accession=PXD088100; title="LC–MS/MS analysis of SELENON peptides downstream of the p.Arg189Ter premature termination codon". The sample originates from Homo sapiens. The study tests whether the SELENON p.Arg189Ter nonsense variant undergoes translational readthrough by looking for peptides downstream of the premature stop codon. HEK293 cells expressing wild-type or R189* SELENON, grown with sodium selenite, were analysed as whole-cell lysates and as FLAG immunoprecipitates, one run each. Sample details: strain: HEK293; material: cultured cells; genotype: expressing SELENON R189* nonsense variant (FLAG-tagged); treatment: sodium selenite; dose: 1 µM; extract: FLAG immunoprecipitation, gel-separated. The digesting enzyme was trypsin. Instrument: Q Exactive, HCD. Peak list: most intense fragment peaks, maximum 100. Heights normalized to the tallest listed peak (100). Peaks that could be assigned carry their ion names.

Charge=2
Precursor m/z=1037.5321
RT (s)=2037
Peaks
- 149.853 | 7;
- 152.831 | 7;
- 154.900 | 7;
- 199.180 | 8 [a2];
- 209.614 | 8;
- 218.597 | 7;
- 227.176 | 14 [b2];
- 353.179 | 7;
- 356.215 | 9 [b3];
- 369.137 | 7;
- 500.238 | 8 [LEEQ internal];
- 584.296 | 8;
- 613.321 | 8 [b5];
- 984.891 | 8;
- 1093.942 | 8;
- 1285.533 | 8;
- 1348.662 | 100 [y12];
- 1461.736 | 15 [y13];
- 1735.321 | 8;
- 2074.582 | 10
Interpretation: LLEEQLPEMMTELLASAR - low, 60%